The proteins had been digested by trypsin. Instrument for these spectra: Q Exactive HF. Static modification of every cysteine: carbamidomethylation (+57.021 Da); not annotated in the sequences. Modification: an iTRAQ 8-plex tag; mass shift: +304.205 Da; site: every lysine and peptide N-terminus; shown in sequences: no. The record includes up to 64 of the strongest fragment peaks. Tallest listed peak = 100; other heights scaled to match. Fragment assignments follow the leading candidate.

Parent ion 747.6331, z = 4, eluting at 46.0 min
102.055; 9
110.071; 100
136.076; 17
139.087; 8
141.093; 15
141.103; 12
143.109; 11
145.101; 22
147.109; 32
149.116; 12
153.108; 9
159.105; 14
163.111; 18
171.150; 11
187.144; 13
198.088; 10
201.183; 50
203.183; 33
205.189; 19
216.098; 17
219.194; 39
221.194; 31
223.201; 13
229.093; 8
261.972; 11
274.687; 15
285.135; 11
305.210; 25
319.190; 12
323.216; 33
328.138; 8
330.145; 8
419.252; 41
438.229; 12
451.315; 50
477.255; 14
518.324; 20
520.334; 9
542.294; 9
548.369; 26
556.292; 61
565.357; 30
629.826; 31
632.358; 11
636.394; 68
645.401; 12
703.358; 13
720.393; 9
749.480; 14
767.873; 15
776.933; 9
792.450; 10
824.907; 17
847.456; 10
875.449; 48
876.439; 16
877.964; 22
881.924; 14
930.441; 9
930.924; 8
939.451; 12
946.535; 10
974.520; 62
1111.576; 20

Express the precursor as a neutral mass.
Subtract 1.00728 from the m/z and multiply the result by 4: 2986.503 Da.

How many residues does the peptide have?
A total of 20 residues.

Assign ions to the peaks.
| m/z | ion |
|---|---|
| 451.315 | y1 |
| 565.357 | y2 |
| 636.394 | y3 |
| 749.480 | y4 |
| 419.252 | b1 |
| 518.324 | b2 |
| 632.358 | b3 |
| 875.449 | b5 |
| 974.520 | b6 |
| 1111.576 | b7 |
| 556.292 | b7²⁺ |
| 629.826 | b8²⁺ |
| 703.358 | b9²⁺ |
| 767.873 | b10²⁺ |
| 824.907 | b11²⁺ |
| 881.924 | b12²⁺ |
| 930.441 | b13-NH3²⁺ |
| 847.456 | a5 |
| 198.088 | NT-H2O internal |
| 216.098 | NT internal |
| 229.093 | NN internal |
| 285.135 | HF internal |
| 102.055 | imm. E |
| 110.071 | imm. H |
| 305.210 | intact tag |

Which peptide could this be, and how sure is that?
NVNNEVHFFENNNFNTIANK (very strong, 99%)

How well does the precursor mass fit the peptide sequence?
By calculation the m/z is 747.6359, which means an error of -3.8 ppm.

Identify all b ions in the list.
b1, b2, b3, b5, b6, b7, b8, b9, b10, b11 and b12.